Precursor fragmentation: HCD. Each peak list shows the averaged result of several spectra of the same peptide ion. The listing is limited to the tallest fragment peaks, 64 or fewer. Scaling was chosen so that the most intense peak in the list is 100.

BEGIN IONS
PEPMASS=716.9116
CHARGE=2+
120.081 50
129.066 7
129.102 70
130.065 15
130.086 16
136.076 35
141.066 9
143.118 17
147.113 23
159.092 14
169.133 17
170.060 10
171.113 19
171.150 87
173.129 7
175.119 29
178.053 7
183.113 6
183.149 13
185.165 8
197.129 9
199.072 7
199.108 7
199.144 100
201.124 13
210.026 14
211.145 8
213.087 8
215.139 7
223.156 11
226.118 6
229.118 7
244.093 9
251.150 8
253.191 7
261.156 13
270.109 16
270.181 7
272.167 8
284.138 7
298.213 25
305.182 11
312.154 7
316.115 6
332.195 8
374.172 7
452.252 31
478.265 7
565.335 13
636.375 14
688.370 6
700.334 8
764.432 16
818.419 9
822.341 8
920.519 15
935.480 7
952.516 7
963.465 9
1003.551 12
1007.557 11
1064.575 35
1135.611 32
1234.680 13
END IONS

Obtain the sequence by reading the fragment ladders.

Precursor m/z = 716.9116, charge = 2+, neutral mass = 1431.809 Da.

The y ladder begins at 19.018 (water plus a proton) and is read from the C-terminus:
y1 147.113: +128.095 = K
y3 305.182: +158.069 = a mass that would fit A + S, or G + T
y4 452.252: +147.070 = F
y5 565.335: +113.083 = L/I
y6 636.375: +71.040 = A
y7 764.432: +128.057 = Q
y(n) 920.519: +156.087 = a mass that would fit R, or G + V
y(n) 1007.557: +87.038 = S
y(n) 1064.575: +57.018 = G
y(n) 1135.611: +71.036 = A
y(n) 1234.680: +99.069 = V
Last y -> MH+ (whole peptide): 198.14 = maybe V + V

We read the b series from the N-terminus, starting from a proton (1.007):
b2 199.144: +198.137 = maybe V + V
b3 298.213: +99.069 = V

The steps fix (198.137 Da)VAGS(156.087 Da)QALF(158.069 Da)K, where a mass stands for residues that they leave open. Each L may be isoleucine.

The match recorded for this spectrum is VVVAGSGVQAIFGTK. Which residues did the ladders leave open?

198.137 = VV (calculated 198.137)
156.087 = GV (calculated 156.090)
158.069 = GT (calculated 158.069)
Calculated mass 1431.809 Da; observed 1431.809 Da.

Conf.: very strong, 99%
Ions assigned:
120.081,imm F
129.066,int(AG)
129.102,y1-H2O
130.086,y1-NH3
143.118,int(VA-CO)
147.113,y1
171.113,int(VA)
171.150,a2
199.144,b2
261.156,int(IF)
270.181,int(VVA)
298.213,b3
305.182,y3
332.195,int(AIF)
452.252,y4
565.335,y5
636.375,y6
764.432,y7
920.519,y9
1007.557,y10
1064.575,y11
1135.611,y12
1234.680,y13